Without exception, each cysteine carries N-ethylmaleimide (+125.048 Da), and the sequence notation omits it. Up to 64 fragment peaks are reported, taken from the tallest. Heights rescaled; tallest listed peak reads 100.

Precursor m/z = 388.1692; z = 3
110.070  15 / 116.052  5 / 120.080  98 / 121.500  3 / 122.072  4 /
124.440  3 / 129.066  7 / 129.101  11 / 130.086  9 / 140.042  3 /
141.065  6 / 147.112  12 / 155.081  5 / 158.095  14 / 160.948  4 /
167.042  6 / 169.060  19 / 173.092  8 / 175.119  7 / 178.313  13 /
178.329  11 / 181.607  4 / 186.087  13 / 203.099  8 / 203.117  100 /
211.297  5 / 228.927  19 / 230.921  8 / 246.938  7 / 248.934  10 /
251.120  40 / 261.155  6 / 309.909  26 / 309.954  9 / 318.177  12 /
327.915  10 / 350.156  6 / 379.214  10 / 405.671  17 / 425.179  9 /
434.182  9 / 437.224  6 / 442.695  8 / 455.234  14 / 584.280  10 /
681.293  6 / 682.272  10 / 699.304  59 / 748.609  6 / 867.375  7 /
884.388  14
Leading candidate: FMGQDEHGNK
How sure: firm
Molecular formula: C48H71N15O17S; Theoretical neutral mass: 1161.4873 Da; Cleavages seen: 7 of 9; Observed mass: 1161.486 Da; Order taken from the database: F1-M2, G3-Q4
Fragment ions: immonium F 120.080, y6 699.304, a2 251.120, y7-NH3++ 405.671, immonium H 110.070, y4 455.234, y8 884.388, internal GQ 186.087, y1 147.112, y3 318.177, y1-H2O 129.101, y6-NH3 682.272, y5 584.280, y8-NH3++ 434.182, y1-NH3 130.086, y8++ 442.695, y6++ 350.156, y6-H2O 681.293, y4-H2O 437.224, y2 261.155

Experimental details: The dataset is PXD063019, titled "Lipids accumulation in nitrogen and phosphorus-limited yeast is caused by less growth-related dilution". Species listed for the study: Yarrowia lipolytica and Rhodotorula toruloides. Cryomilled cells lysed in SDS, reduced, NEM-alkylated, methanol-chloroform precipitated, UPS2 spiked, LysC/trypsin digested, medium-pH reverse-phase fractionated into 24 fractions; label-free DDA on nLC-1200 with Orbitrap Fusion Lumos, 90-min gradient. Experimental condition: strain: IFO0880; material: cells; method: label-free data-dependent acquisition, Orbitrap Fusion Lumos. Digested with trypsin. The method of fragmentation was HCD.